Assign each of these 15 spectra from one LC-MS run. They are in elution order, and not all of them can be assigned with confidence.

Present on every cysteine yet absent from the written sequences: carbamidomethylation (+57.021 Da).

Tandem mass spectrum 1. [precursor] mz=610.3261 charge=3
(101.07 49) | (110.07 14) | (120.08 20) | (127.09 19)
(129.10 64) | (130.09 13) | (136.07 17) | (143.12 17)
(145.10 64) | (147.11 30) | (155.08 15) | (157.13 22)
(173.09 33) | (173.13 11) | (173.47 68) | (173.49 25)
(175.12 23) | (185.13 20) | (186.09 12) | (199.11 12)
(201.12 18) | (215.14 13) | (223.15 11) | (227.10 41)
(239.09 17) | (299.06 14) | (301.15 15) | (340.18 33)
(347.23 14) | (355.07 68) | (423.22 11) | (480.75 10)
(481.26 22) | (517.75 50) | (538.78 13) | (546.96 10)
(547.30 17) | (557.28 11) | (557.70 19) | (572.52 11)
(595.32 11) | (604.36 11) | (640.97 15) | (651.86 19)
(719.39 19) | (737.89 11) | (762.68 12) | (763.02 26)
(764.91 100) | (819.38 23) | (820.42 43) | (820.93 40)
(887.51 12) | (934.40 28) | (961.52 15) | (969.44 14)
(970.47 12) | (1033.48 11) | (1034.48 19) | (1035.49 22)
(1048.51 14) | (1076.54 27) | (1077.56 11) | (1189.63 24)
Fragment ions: Q immonium (101.07), y1-H2O (129.10), y1-NH3 (130.09), a2 (145.10), y1 (147.11), b2-H2O (155.08), b2 (173.09), y4-NH3 2+ (215.14), b3 (301.15), int PEI (340.18), y3 (347.23), y9 2+ (481.26), y10 2+ (538.78), y11 2+ (595.32), y6 (604.36), y12 2+ (651.86), y7 (719.39), y14 2+ (764.91), y15-NH3 2+ (820.42), y9 (961.52), y10 (1076.54), y11 (1189.63)
Possible sequences:
  TAQPEIIDNKDGTVTVK: 0.99
Chemical formula: C78H133N21O29

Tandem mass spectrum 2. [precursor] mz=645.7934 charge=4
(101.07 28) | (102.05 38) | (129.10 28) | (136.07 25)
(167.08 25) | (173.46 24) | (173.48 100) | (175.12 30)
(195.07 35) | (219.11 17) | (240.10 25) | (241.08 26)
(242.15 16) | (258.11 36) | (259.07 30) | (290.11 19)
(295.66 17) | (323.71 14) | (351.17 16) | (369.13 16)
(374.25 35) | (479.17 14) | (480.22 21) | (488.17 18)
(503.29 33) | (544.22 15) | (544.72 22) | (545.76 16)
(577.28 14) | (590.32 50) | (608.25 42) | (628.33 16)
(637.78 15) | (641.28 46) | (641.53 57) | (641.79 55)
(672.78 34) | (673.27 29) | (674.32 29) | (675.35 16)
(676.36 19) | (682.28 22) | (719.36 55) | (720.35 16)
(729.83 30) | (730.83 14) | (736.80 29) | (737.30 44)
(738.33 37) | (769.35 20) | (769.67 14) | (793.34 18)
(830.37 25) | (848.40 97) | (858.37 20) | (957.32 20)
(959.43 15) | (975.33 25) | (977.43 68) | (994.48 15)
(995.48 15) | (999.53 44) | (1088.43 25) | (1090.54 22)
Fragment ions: a1 (101.07), E immonium (102.05), y1 (175.12), int QE-H2O (240.10), int LQ (242.15), int QE (258.11), b2-NH3 (259.07), y5 2+ (295.66), y6-H2O 2+ (351.17), y3 (374.25), y8-H2O 2+ (480.22), b8-NH3 2+ (488.17), y4 (503.29), b9-H2O 2+ (544.22), b9-NH3 2+ (544.72), y9 2+ (545.76), y5 (590.32), b10-H2O 2+ (608.25), parent-H2O 4+ (641.28), parent-NH3 4+ (641.53), parent-NH3 4+ isotope (641.79), b11-H2O 2+ (672.78), b11-NH3 2+ (673.27), y11 2+ (674.32), y6 (719.36), y12-NH3 2+ (729.83), b12-H2O 2+ (736.80), b12-NH3 2+ (737.30), b13-H2O 2+ (793.34), y7 (848.40), y8-H2O (959.43), b8-NH3 (975.33), y8 (977.43), b9-NH3 (1088.43), y9 (1090.54)
Possible sequences:
  QM[+15.9949]EDDRNSLQEQLEEESEAKR: 0.90
Chemical formula: C101H166N32O45S

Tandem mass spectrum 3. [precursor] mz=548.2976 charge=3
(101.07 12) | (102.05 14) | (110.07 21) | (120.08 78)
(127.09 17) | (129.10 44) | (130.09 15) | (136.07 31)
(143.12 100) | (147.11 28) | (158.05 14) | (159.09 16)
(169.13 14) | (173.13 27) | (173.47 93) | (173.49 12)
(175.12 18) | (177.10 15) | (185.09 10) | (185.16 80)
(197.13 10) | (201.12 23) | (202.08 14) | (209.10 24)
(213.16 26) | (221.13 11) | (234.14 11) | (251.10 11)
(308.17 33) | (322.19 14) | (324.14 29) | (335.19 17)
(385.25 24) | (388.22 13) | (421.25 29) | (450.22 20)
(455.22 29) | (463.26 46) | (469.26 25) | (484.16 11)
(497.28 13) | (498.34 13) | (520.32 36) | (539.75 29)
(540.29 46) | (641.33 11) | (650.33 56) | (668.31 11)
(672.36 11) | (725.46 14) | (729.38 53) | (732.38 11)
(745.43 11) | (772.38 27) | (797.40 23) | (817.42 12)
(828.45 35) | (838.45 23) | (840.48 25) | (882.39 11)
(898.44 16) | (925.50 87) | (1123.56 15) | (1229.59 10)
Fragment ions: Q immonium (101.07), H immonium (110.07), F immonium (120.08), y1-H2O (129.10), y1-NH3 (130.09), y1 (147.11), a2 (185.16), b2 (213.16), y2 (234.14), int AHV (308.17), int IAH (322.19), y3 (335.19), b4 (421.25), y4 (450.22), b9 2+ (497.28), b5 (520.32), y6 (650.33), b7 (745.43), y7 (797.40), y8 (898.44), y10 (1123.56)
Possible sequences:
  VIAHVPQTFTVDTSK: 0.99
Chemical formula: C74H119N19O23

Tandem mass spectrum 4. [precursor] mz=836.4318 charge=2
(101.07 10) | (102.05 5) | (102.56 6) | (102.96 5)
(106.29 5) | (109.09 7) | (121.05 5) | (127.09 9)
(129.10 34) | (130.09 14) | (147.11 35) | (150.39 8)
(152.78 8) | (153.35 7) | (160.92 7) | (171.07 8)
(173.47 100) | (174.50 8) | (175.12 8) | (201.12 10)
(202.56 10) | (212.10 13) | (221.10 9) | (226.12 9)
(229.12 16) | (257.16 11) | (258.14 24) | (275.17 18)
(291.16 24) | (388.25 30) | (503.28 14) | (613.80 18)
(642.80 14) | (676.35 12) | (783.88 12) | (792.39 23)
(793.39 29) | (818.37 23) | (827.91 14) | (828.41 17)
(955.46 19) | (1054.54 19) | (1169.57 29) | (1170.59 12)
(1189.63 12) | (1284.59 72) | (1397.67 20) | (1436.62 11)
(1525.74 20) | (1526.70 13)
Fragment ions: Q immonium (101.07), E immonium (102.05), y1-H2O (129.10), y1-NH3 (130.09), y1 (147.11), a2 (201.12), b2 (229.12), y2-H2O (257.16), y2-NH3 (258.14), y2 (275.17), y3 (388.25), y4 (503.28), b11 2+ (642.80), parent-NH3 2+ (827.91), parent-NH3 2+ isotope (828.41), b8 (955.46), b9 (1054.54), b10 (1169.57), b11 (1284.59), b12 (1397.67), b13 (1525.74)
Possible sequences:
  VEVERDNLVDDLQK: 0.90
Chemical formula: C70H118N20O27

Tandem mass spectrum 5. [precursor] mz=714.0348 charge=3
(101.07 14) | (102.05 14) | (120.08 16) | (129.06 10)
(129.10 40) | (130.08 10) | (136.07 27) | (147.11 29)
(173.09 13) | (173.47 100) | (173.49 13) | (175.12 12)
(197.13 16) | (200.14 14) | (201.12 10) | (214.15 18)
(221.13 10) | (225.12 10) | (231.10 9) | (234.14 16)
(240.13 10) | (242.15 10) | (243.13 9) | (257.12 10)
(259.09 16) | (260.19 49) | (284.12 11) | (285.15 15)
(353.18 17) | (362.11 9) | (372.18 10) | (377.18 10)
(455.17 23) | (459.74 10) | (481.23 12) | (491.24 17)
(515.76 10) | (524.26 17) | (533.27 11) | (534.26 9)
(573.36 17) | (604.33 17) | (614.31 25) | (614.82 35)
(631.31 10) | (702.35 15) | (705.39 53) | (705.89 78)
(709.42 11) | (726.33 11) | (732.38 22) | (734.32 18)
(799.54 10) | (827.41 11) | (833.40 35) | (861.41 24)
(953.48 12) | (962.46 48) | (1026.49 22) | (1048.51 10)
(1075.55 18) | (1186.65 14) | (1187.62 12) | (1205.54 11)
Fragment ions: a1 (101.07), E immonium (102.05), b2-H2O 2+ (120.08), y1-H2O (129.10), y1-NH3 (130.08), y1 (147.11), y3-NH3 2+ (173.09), y2 (234.14), b2-NH3 (240.13), int LEE (372.18), b8-H2O 2+ (459.74), y4 (491.24), b9-H2O 2+ (524.26), b9 2+ (533.27), y5 (604.33), y6 (732.38), y7 (861.41), y8 (962.46), b9-NH3 (1048.51), y9 (1075.55)
Possible sequences:
  QKHTQALEELTEQLEQSK: 0.90
Chemical formula: C90H150N26O34

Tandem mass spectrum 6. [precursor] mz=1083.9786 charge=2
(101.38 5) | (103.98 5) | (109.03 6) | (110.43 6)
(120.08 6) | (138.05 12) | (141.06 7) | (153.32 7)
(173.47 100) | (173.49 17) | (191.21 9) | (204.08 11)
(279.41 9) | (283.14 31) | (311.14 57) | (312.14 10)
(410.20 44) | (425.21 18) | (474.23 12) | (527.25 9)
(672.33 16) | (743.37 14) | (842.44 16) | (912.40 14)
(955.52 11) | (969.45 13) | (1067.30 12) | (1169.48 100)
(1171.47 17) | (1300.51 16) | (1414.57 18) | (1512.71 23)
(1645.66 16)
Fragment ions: F immonium (120.08), a2 (283.14), b2 (311.14), b3 (410.20), y9 (912.40), y11 (1169.48), y12 (1300.51), y13 (1414.57)
Possible sequences:
  FYVITENMPCGTTGTTCSK: 0.90
Chemical formula: C91H143N23O32S3

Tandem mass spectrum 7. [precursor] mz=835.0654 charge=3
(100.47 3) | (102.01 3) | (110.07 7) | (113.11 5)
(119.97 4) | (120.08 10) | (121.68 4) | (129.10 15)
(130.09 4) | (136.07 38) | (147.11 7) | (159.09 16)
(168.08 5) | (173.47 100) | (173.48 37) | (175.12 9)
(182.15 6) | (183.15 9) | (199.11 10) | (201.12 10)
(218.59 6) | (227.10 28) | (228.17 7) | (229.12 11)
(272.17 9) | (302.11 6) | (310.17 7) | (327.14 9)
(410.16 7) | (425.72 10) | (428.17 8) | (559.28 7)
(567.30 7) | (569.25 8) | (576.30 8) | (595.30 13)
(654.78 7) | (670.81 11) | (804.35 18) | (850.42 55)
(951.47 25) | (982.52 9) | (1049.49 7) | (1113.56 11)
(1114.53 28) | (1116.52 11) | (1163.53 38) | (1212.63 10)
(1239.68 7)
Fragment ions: H immonium (110.07), y1-H2O (129.10), y1-NH3 (130.09), Y immonium (136.07), y1 (147.11), W immonium (159.09), y2 (310.17), b3-H2O (327.14), y7 2+ (425.72), int TPDN (428.17), a5 (567.30), int PEIDN (569.25), b5 (595.30), y11 2+ (670.81), y7 (850.42), y8 (951.47), b9 (1049.49), y9 (1114.53), b10 (1163.53)
Possible sequences:
  GTWIHPEIDNPEYTPDNTIYK: 0.90
Chemical formula: C114H163N27O37

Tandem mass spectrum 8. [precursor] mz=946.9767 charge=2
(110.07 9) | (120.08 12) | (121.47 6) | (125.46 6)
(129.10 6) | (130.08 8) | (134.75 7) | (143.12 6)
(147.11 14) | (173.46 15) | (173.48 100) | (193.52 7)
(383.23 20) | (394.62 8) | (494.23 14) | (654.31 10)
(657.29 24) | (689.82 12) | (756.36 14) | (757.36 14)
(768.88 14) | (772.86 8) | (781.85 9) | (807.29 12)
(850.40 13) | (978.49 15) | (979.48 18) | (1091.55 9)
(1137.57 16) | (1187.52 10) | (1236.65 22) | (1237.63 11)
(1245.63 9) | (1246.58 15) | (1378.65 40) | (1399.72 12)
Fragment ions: H immonium (110.07), F immonium (120.08), y1-H2O (129.10), y1-NH3 (130.08), y1 (147.11), b4 (494.23), b5 (657.29), b6 (756.36), y13 2+ (768.88), b13 2+ (781.85), y10 (1137.57), b10 (1187.52), y11 (1236.65)
Possible sequences:
  LNEHYVNTTDFLDAIK: 0.90
Chemical formula: C85H129N21O28

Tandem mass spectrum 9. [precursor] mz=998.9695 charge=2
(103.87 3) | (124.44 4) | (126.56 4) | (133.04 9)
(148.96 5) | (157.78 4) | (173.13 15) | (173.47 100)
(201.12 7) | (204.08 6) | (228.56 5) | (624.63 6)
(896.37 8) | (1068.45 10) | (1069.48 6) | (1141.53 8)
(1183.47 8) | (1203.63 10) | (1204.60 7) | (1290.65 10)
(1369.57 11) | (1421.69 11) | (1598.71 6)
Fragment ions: a2 (173.13), b2 (201.12), y7 (896.37), y9 (1068.45), b11-NH3 (1141.53), y10 (1183.47), y11 (1369.57)
Possible sequences:
  TVSLNLWDTAGQEEYDR: 0.90
Chemical formula: C86H129N23O32

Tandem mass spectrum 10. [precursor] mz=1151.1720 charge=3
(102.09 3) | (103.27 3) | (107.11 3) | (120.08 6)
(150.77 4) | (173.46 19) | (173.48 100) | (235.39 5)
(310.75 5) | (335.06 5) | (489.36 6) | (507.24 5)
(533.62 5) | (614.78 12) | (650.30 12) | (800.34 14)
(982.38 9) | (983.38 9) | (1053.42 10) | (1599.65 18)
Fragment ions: F immonium (120.08), y4 (507.24), b11 2+ (614.78), b12 2+ (650.30), y16 2+ (800.34), y9 (982.38), y10 (1053.42), y16 (1599.65)
Possible sequences:
  QTFVGHESDINAVCFFPSGSAFATGSDDATCR: 0.60
  other: 0.40

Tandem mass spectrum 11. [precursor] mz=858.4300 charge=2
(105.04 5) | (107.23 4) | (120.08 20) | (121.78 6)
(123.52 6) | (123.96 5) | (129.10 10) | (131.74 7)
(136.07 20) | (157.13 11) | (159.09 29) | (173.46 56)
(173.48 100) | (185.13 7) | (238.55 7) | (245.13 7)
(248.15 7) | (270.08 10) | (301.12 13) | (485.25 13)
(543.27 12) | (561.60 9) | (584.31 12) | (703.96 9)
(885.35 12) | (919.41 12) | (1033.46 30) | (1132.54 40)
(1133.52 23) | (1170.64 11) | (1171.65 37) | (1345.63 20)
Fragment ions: a2 (157.13), W immonium (159.09), b2 (185.13), b4 (485.25), b5 (584.31), y7 (919.41), y8 (1033.46), y9 (1132.54), y11 (1345.63)
Possible sequences:
  AIWNVVNWENVSER: 0.90
Chemical formula: C77H114N22O23

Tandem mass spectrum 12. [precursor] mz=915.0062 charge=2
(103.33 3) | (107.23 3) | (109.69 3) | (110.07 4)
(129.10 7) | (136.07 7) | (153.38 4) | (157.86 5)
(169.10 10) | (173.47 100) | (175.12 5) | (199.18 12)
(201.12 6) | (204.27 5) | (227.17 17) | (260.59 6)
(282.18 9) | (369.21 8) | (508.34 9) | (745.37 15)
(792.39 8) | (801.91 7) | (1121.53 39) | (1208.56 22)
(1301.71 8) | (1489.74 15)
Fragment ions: int PA (169.10), y1 (175.12), a2 (199.18), int LS (201.12), b2 (227.17), int LPA (282.18), int PALS (369.21), b5 (508.34), y14 2+ (745.37), y7 (792.39), y15 2+ (801.91), y10 (1121.53), y11 (1208.56), y14 (1489.74)
Possible sequences:
  ILLPALSPTMTMGTVQR: 0.90
Chemical formula: C80H141N21O23S2

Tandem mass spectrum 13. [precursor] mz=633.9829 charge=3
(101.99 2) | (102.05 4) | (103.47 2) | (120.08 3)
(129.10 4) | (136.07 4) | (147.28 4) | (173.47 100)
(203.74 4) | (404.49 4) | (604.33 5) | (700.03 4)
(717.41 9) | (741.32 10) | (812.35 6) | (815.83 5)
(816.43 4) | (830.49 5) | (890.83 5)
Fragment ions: E immonium (102.05), y1-H2O (129.10), Y immonium (136.07), y5 (604.33), y6 (717.41), b6 (741.32), b7 (812.35), y7 (830.49)
Possible sequences:
  HYPEDVAEELIQDITK: 0.90
Chemical formula: C84H130N20O30

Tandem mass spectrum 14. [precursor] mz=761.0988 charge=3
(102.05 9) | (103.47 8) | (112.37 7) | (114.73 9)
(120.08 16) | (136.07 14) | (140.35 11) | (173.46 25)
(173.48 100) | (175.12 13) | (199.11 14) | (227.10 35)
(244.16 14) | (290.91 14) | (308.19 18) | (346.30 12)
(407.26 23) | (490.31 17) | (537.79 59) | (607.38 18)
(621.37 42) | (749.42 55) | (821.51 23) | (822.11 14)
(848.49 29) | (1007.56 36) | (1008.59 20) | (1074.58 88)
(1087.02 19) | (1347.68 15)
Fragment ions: E immonium (102.05), Y immonium (136.07), y1 (175.12), int EP-CO (199.11), int EP (227.10), int PPL (308.19), y9 2+ (537.79), b6 (607.38), y5 (621.37), y6 (749.42), b8 (821.51), y7 (848.49), y9 (1074.58), y12 (1347.68)
Possible sequences:
  LSPPLVTLLSGEPEVQYVALR: 0.90
Chemical formula: C105H173N25O31

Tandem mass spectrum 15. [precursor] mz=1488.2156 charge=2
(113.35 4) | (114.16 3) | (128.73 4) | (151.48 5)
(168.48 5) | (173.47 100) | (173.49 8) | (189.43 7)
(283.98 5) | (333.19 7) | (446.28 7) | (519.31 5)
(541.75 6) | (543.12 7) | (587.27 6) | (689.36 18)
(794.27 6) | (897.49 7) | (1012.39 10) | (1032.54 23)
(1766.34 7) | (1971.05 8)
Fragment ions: y2 (333.19), y3 (446.28), y5 (689.36), b9-NH3 (1012.39), y8 (1032.54)
Possible sequences:
  NM[+15.9949]DPLNDNVTALLNNSSNPFVQDLWK: 0.60
  other: 0.40

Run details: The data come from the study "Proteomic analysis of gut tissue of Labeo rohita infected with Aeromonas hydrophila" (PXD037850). The sample material stems from Labeo rohita. The sample: material: intestine tissue; treatment: vehicle (PBS injection); time: 48 hours post infection. For digestion, trypsin was used. Data were collected with HCD fragmentation on Orbitrap Fusion.